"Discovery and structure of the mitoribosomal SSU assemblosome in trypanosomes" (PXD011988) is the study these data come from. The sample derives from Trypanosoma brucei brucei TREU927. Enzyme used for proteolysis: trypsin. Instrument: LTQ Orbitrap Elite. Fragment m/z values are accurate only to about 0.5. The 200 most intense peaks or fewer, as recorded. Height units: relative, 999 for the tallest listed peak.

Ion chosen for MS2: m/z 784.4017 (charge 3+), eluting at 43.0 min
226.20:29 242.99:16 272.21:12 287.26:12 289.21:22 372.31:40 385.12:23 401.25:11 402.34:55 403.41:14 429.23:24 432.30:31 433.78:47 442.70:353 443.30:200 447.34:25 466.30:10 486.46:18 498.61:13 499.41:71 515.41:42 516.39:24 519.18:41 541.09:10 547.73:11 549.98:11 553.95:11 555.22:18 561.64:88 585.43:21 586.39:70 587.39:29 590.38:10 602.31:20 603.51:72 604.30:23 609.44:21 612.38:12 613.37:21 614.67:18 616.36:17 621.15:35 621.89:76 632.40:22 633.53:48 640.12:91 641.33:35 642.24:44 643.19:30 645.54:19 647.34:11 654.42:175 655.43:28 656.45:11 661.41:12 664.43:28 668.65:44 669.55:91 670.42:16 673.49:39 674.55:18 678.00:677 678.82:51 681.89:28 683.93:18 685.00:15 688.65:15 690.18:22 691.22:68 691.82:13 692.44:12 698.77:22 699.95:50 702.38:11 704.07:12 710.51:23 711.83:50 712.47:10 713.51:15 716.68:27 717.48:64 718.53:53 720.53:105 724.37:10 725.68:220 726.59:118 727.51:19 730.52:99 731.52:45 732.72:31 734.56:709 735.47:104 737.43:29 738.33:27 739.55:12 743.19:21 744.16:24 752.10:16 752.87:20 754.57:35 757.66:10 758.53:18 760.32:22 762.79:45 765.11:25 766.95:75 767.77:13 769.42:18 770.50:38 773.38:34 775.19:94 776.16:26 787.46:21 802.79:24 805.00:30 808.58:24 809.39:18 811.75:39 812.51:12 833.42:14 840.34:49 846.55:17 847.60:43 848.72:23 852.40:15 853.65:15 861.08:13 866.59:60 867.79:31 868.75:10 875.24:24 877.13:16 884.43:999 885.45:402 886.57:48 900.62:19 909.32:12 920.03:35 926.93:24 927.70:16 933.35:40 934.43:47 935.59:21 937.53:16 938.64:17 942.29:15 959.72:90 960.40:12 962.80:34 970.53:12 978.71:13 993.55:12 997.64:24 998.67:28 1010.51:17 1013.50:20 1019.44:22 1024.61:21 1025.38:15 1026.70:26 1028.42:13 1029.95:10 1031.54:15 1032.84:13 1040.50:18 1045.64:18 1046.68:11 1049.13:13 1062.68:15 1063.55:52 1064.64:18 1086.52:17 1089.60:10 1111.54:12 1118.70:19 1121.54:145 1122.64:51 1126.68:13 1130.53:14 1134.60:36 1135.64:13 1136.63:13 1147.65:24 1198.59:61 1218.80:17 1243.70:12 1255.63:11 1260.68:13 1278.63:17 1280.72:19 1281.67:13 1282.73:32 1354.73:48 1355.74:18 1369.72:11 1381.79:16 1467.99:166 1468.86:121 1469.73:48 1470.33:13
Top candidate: ANELAEDNRLDILPGGSPNSLR
Confidence: 99%
Lower-ranked matches: nothing close
PTMs: none; Calculated monoisotopic mass: 2350.1877 Da; Precursor error: -1.9 ppm; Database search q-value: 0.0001; Protein: Cytochrome C oxidase subunit IV (PMID:12467979) (trCOIV, Q4GYG7); Position in protein: 175-196; Neutral mass: 2350.183 Da; Order taken from the database: A1-L4, A5-I12, P18-R22
Identified fragments: y9^2+ 442.70 | y5 586.39 | y5 isotope 587.39 | y6 673.49 | y6 isotope 674.55 | b12^2+ 678.00 | b13-H2O^2+ 725.68 | y7 730.52 | y7 isotope 731.52 | b13^2+ 734.56 | y8 787.46 | y9-H2O 866.59 | y9 884.43 | y9 isotope 885.45 | y18^2+ 962.80 | y10 997.64 | b12 1354.73 | b12 isotope 1355.74 | b13 1467.99 | b13 isotope 1468.86